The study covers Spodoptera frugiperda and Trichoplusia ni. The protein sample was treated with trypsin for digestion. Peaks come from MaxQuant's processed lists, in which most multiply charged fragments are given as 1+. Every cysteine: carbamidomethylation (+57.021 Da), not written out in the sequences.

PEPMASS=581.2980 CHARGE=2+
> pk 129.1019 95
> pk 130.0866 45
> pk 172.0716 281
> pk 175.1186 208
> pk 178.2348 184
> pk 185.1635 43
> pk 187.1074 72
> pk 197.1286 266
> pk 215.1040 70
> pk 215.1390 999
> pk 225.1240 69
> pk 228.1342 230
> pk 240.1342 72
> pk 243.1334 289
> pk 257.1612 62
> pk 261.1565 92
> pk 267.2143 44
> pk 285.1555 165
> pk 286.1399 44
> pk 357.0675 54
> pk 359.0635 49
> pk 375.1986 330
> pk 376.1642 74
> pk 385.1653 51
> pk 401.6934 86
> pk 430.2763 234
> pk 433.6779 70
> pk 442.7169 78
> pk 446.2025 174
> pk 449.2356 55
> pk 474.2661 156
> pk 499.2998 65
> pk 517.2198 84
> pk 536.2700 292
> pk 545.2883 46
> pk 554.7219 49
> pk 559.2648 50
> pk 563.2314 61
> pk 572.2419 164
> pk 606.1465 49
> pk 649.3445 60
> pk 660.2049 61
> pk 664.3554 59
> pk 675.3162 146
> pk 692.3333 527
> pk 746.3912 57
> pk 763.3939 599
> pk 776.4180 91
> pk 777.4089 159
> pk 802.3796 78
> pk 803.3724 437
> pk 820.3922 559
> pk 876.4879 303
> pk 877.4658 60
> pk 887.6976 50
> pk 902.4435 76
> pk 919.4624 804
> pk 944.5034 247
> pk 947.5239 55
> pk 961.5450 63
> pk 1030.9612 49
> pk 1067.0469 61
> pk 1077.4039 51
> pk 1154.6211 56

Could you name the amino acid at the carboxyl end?
Lysine (K)

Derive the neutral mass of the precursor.
From (m/z − 1.00728) × 2 we get 1160.581 Da.

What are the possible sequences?
* EIVQW[+31.9898]VNNK	90%

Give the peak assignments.
y2 (261.1565); y3 (375.1986); y4 (474.2661); y5 (692.3333); y6 (820.3922); y7 (919.4624); b2 (243.1334); y1-H2O (129.1019); y1-NH3 (130.0866); y6-NH3 (803.3724); b2-H2O (225.1240); a2 (215.1390); int. VQ (228.1342); int. VQW[+31.9898] (446.2025)

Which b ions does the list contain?
b2.

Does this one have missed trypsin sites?
Count: 0.

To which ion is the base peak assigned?
Peak at m/z 215.1390, assigned a2: the first 2 residues (EI), charge 1+, minus CO.